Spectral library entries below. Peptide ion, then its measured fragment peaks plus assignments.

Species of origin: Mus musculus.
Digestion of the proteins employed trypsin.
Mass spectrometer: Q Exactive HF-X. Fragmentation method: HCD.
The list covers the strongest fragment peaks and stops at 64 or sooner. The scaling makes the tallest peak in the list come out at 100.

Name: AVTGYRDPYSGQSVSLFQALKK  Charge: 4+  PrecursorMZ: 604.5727
101.07  5% imm(Q)
120.08  13% imm(F)
129.10  12% y1-H2O
130.09  4% y1-NH3
136.08  15% imm(Y)
143.12  100% a2
147.11  10% y1
159.11  36%
171.11  41% b2
173.13  11% int(VT-CO)
186.09  3% int(GQ)
187.11  14%
199.18  4%
201.12  7% int(VT)
215.67  5%
245.08  5%
272.16  5% b3
273.12  5% int(SGQ)
275.21  6% y2
288.20  6%
302.13  4%
388.29  4% y3
413.20  8%
431.17  4%
459.33  5% y4
467.79  8% y8++
507.74  7%
517.33  4% y9++
531.32  4%
560.84  7% y10++
563.25  6%
587.39  5% y5
593.27  8%
597.76  13%
600.07  4% precursor-H2O++++
600.32  4% precursor-NH3++++
606.77  8%
616.37  3%
653.39  5% y12++
678.38  13%
682.81  4% b13-H2O++
690.82  3%
696.90  10% y13++
715.38  8% y19+++
734.46  17% y6
737.89  4%
742.88  4%
743.05  4%
743.39  12%
749.06  30% y20+++
777.46  6%
827.46  3%
847.54  9% y7
853.38  9%
906.49  4%
934.57  38% y8
940.41  6%
997.43  6%
1008.50  6%
1021.52  21%
1033.64  8% y9
1120.67  12% y10
1125.50  5%
1212.54  4%
Conf.: 0.99

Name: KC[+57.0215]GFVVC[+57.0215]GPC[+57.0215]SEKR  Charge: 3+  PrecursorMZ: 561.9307
101.07  13%
102.06  12% imm(E)
104.05  10%
110.07  34%
120.08  11% imm(F)
129.10  100%
130.09  16%
133.04  48% imm(C(cam))
136.08  41%
147.11  25%
155.12  23%
173.09  13%
175.12  38% y1
187.14  10%
203.12  35%
215.84  35%
226.12  11%
231.12  26%
237.13  29%
292.17  10%
302.15  9%
303.21  12% y2
303.93  23%
361.19  10%
365.13  12% int(C[+57.0215]GF)
388.69  20% y6++
403.72  29%
417.20  12% y7++
445.24  25%
461.23  11%
497.22  22% y8++
519.29  11% y4
543.29  11%
544.29  17%
545.27  11%
552.79  13%
553.24  9%
589.33  11%
592.29  33% b5
608.31  10%
617.34  12%
618.34  18%
646.34  12%
666.31  18%
677.28  11%
681.23  13%
683.35  11%
686.34  18%
686.81  11%
691.36  22% b6
698.32  17%
698.83  11%
718.39  10%
719.39  18%
775.35  11%
776.37  23% y6
778.36  15% y13++
820.42  17%
831.45  24%
833.40  30% y7
886.45  20%
890.47  17%
891.47  51%
993.43  23% y8
Conf.: 0.99

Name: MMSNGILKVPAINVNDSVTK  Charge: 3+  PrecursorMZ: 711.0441
102.06  10%
104.05  43% imm(M)
110.07  11%
120.08  53%
129.10  58% y1-H2O
136.08  48%
141.10  10%
147.11  23% y1
169.10  19%
183.11  15%
187.09  60%
200.14  95%
215.63  33%
228.13  50%
235.09  82% a2
237.12  75%
242.19  19%
248.16  15% y2
249.16  12%
263.09  44% b2
265.12  26%
277.12  14%
277.15  10%
278.11  16%
285.16  10% int(NGI)
303.93  21%
350.12  10% b3
398.17  24%
434.26  14% y4
497.24  17%
523.28  11%
579.31  44% y11++
598.28  16%
610.32  14%
663.33  42% y6
690.34  25%
693.35  21%
734.36  41%
749.43  10% y14++
753.35  14%
762.40  27% y7
791.40  16%
792.39  21%
835.43  12%
847.44  16%
876.44  58% y8
905.48  13%
926.51  12% y18-NH3++
935.03  54% y18++
961.48  27%
974.52  27% b9
989.52  17% y9
1000.55  15% y19++
1030.47  32%
1044.56  13%
1045.56  26%
1108.55  35%
1142.59  13%
1143.57  15%
1144.55  19%
1155.57  28%
1157.62  100% y11
1195.59  83%
1256.68  14% y12
Conf.: 0.99

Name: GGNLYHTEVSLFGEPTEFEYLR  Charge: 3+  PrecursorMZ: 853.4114
101.07  10%
110.07  13% imm(H)
120.08  100% imm(F)
129.10  17%
136.08  13% imm(Y)
171.11  8%
173.13  8% int(SL-CO)
175.12  17% y1
185.09  12%
199.18  14%
201.12  8% int(SL)
205.10  7% int(FG)
215.68  24%
227.18  25%
233.17  8%
276.14  11%
288.20  52% y2
303.93  17%
332.16  11%
383.19  9%
527.76  35% y8++
598.30  16%
642.31  8% b6
690.33  14%
690.84  17%
704.32  10%
727.38  15% y5
740.38  8%
765.43  9%
789.36  8%
791.36  17%
818.37  8%
821.41  9%
856.41  11% y6
872.40  8% b8
876.43  11%
904.43  26%
928.51  8%
929.52  8%
930.51  9%
957.48  12% y7
971.45  14% b9
972.47  9%
987.51  16%
987.99  15%
998.47  11%
1023.51  12%
1029.50  7%
1040.48  12% b10-H2O
1051.50  16%
1054.52  75% y8
1058.50  10% b10
1059.52  8%
1151.57  7%
1153.56  15% b11-H2O
1162.55  8%
1171.57  9% b11
1179.56  14%
1240.59  23% y10
1321.60  11%
1379.68  12%
1380.67  13%
1387.67  8% y11
1504.71  10% b14
Conf.: 0.99

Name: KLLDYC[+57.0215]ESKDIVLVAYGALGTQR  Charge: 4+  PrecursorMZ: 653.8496
102.06  8% imm(E)
104.05  20%
120.08  34%
129.10  19%
136.08  100% imm(Y)
147.11  6%
149.07  7%
175.12  13% y1
185.17  8% int(IV-CO)
199.18  20% int(LL-CO)
207.11  16% int(AY-CO)
213.16  11% int(IV)
215.14  11%
221.09  9% int(YG)
227.18  25% int(LL)
235.11  10% int(AY)
244.17  9%
260.11  20%
287.67  6% y5++
292.13  14% int(AYG)
303.91  8%
373.19  8%
404.22  14% y3
433.23  6% y8++
443.24  9% y4-H2O
461.25  100% y4
470.30  8% b4
544.31  10%
574.33  40% y5
645.37  25% y6
650.30  9%
683.34  11% b11++
701.40  6%
702.39  87% y7
707.32  10%
708.89  6%
718.87  9%
726.88  9%
732.87  34% b12++
742.84  14%
768.40  8%
775.42  12%
782.40  6%
789.42  47% b13++
808.39  12%
820.45  7%
824.94  18%
838.95  24% b14++
864.46  6%
864.95  7%
865.46  43% y8
870.45  7%
874.47  23% b15++
922.44  6% b7
933.53  8%
936.49  15% y9
937.48  6%
965.51  6%
966.51  15%
999.50  7%
1000.49  6%
1046.62  11%
1047.63  15%
1079.60  14%
Conf.: 0.99

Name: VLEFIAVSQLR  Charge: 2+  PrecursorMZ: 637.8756
102.06  4% imm(E)
104.05  17%
110.07  8%
120.08  30% imm(F)
129.10  15%
130.09  5%
136.08  100%
147.11  7%
173.13  4%
175.12  19% y1
183.15  3%
185.17  57% a2
199.18  9%
201.12  8%
213.16  54% b2
215.14  4% int(LE-CO)
215.66  5%
215.69  6%
227.18  15%
233.16  5% int(FI-CO)
238.16  3%
243.13  8% int(LE)
249.12  6% int(EF-CO)
249.16  4%
256.17  3%
261.16  3% int(FI)
263.10  4%
277.12  9% int(EF)
278.11  21%
283.14  9%
288.20  11% y2
303.93  6%
312.18  9%
326.24  7%
342.20  30% b3
372.19  4% int(LEF-H2O)
390.20  12% int(LEF)
397.19  4%
416.26  5% y3
458.31  15%
461.28  4%
471.27  5%
471.77  13%
489.27  15% b4
503.29  31% y4
560.31  4%
593.83  6%
602.36  34%
605.38  19%
673.40  83% b6
687.36  14%
706.44  11%
716.43  4%
734.42  15%
786.48  39% y7
849.45  42%
933.55  36% y8
941.54  6%
942.53  14%
949.49  7%
996.52  29%
1048.56  7%
1062.59  41% y9
1160.60  4%
Conf.: 0.99